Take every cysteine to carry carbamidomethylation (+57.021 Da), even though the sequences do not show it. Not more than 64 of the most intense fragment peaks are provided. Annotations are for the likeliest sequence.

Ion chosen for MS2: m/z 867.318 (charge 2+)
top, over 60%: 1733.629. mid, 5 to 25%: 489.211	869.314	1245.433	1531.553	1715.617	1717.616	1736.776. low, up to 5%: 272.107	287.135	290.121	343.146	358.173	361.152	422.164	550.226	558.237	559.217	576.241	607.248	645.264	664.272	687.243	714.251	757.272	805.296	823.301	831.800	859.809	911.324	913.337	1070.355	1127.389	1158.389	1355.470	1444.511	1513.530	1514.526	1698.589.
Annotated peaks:
m/z 422.164: y3
m/z 550.226: y4
m/z 607.248: y5
m/z 664.272: y6
m/z 911.324: y8
m/z 1158.389: y10
m/z 1245.433: y11
m/z 687.243: y12++
m/z 1444.511: y13
m/z 1531.553: y14
m/z 831.800: y15++
m/z 290.121: b3
m/z 361.152: b4
m/z 489.211: b5
m/z 576.241: b6
m/z 823.301: b8
m/z 1070.355: b10
m/z 1127.389: b11
m/z 1355.470: y12-H2O
m/z 714.251: y13-NH3++
m/z 1513.530: y14-H2O
m/z 1514.526: y14-NH3
m/z 757.272: y14-H2O++
m/z 272.107: b3-H2O
m/z 343.146: b4-H2O
m/z 558.237: b6-H2O
m/z 559.217: b6-NH3
m/z 645.264: b7-H2O
m/z 805.296: b8-H2O
m/z 1733.629: p
m/z 287.135: internal-SAQ
Putative peptide: AMSAQSSCSCGGQCDK
Probability correct: 99%
Alternative assignments: n/a
Calculated monoisotopic mass: 1732.6273 Da
Matched intensity: 81%
Cleavages seen: 11 of 15
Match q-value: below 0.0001
Species: Akkermansia muciniphila

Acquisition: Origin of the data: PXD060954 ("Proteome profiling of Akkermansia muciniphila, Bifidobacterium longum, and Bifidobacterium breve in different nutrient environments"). The sample is from Akkermansia muciniphila ATCC BAA-835. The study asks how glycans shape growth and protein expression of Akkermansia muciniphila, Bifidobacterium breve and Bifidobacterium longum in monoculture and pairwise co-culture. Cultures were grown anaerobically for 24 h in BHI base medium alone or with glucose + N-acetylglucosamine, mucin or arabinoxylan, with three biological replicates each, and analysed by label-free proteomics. Sample details: strain: ATCC BAA-835; treatment: monoculture; medium: BHI base medium; material: cell pellet; time: 24 h. Protease used: trypsin. Instrument used: timsTOF Pro.